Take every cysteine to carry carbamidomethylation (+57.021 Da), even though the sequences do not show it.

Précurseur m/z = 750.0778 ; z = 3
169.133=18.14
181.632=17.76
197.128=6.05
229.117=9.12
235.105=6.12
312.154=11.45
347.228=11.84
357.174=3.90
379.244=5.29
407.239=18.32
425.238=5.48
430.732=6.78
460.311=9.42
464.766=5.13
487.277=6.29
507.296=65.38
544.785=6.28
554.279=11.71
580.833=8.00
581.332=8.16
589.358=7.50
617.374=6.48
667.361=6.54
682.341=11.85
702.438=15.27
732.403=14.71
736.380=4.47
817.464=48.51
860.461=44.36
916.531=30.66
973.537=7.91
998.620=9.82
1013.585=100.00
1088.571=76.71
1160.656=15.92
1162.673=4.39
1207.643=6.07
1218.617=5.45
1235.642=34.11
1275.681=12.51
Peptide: GVIHPIDQLDFPVDLEISLK
Probability correct: 0.99
Mods: none
Precursor error: -1.6 ppm
Cleavages seen: 13 of 19
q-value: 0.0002
Species: Saccharomyces cerevisiae
Peptide ends: one end was not made by the enzyme
Stretches of unproven order: G1-H4, P5-I6, S18-K20
Ion assignments: 347.228 is y3; 460.311 is y4; 589.358 is y5; 702.438 is y6; 817.464 is y7; 916.531 is y8; 1013.585 is y9; 507.296 is y9²⁺; 1160.656 is y10; 580.833 is y10²⁺; 1275.681 is y11; 407.239 is b4; 617.374 is b6; 732.403 is b7; 860.461 is b8; 430.732 is b8²⁺; 973.537 is b9; 487.277 is b9²⁺; 1088.571 is b10; 544.785 is b10²⁺; 1235.642 is b11; 1218.617 is b11-NH3; 379.244 is a4; 1207.643 is a11; 169.133 is internal PV-CO; 197.128 is internal PV; 229.117 is internal ID; 312.154 is internal PVD; 357.174 is internal IDQ; 425.238 is internal PVDL; 554.279 is internal PVDLE; 667.361 is internal PVDLEI; 682.341 is internal PIDQLD; 581.332 is y10²⁺ M+1

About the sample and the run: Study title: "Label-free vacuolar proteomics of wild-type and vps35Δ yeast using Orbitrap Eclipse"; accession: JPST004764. The biological material was derived from Saccharomyces cerevisiae. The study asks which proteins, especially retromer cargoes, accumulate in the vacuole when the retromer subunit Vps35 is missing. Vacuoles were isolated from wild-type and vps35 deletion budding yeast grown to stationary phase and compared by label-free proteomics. The peptides come from proteins digested with trypsin. Instrument: Orbitrap Eclipse (fragmentation by HCD).